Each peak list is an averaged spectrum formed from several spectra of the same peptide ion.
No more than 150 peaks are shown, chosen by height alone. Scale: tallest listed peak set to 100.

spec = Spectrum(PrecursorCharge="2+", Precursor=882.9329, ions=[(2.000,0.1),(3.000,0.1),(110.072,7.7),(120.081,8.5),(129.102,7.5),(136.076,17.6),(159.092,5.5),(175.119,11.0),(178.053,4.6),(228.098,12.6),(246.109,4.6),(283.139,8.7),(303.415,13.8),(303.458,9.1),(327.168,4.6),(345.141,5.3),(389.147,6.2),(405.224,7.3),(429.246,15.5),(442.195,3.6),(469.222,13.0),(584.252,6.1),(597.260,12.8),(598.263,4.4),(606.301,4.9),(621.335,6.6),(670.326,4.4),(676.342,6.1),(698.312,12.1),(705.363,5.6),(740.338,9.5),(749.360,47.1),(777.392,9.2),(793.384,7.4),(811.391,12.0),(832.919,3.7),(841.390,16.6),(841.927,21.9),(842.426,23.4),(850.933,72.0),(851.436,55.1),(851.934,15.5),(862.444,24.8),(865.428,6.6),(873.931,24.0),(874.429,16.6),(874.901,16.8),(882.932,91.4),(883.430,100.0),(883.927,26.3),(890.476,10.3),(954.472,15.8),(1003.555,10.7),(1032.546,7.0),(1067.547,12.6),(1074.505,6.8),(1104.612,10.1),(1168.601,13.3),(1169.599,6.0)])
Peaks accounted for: [(175.119, "y1"), (469.222, "y3"), (584.252, "y4"), (740.338, "y6"), (841.390, "y7"), (954.472, "y8"), (1067.547, "y9"), (1168.601, "y10"), (246.109, "b3"), (597.260, "b6"), (698.312, "b7"), (811.391, "b8"), (405.224, "y3-CH4SO"), (676.342, "y6-CH4SO"), (777.392, "y7-CH4SO"), (890.476, "y8-CH4SO"), (1003.555, "y9-CH4SO"), (1104.612, "y10-CH4SO"), (228.098, "b3-H2O"), (327.168, "b4-H2O"), (442.195, "b5-H2O"), (793.384, "b8-H2O"), (850.933, "precursor-CH4SO(2+)"), (873.931, "precursor-H2O(2+)"), (882.932, "precursor(2+)"), (110.072, "immonium H"), (120.081, "immonium F"), (598.263, "b6 iso1"), (851.436, "precursor-CH4SO(2+) iso1"), (851.934, "precursor-CH4SO(2+) iso2"), (874.429, "precursor-H2O(2+) iso1"), (883.430, "precursor(2+) iso1"), (883.927, "precursor(2+) iso2"), (1169.599, "y10 iso1")]
ID: TGSVDHTLLTGVDFM(ox)R
Confidence: 0.99
PTMs: oxidation on M15
Calculated monoisotopic mass: 1763.8512 Da
Matched intensity: 70%
Cleavages seen: 9 of 15

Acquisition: Sample origin: Escherichia coli. Fragmentation type: HCD.